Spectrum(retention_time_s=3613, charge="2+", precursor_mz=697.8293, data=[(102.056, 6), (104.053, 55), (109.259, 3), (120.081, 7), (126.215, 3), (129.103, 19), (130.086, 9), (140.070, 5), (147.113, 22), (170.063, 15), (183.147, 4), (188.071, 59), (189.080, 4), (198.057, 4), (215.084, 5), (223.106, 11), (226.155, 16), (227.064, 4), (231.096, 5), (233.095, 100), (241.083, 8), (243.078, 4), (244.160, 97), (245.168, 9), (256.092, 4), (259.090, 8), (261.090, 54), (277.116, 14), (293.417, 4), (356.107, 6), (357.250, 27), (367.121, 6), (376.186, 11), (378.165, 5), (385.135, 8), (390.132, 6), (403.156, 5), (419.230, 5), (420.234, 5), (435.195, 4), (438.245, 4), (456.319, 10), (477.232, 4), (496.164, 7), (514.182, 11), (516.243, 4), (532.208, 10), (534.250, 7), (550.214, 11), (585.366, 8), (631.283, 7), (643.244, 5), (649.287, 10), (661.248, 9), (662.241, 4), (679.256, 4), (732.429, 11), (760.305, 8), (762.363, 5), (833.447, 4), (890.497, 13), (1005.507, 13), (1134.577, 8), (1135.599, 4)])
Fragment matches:
- 147.11: y1
- 357.25: y3
- 456.32: y4
- 585.37: y5
- 732.43: y6
- 890.50: y8
- 1134.58: y10
- 261.09: b2
- 390.13: b3
- 129.10: y1-H2O
- 130.09: y1-NH3
- 226.16: y2-H2O
- 243.08: b2-H2O
- 233.10: a2
- 277.12: internal FE
- 376.19: internal FEV
- 378.17: internal TFE
- 477.23: internal TFEV
- 102.06: immonium E
- 104.05: immonium M
- 120.08: immonium F
Peptide call: MEEDGTFEVLPK
Confidence in the match: very high, 99%
Calculated mass: 1393.6435 Da; Explained intensity: 49%; Cleavages seen: 8 of 11; From protein: Small ribosomal subunit protein uS2 (rpsB, Q97N56); Location: 120-131; Organism: Streptococcus pneumoniae; Measured neutral mass: 1393.644 Da; Order not fixed by the main ion series: M1-E2, G5-T6, L10-P11

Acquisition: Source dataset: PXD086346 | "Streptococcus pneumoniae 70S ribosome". Derived from Streptococcus pneumoniae TIGR4. Sample conditions: strain: TIGR4; material: purified 70S ribosome; extract: in-gel trypsin digest, three gel slices. Peptides were produced with trypsin as the protease. The peptides were measured on Q Exactive HF.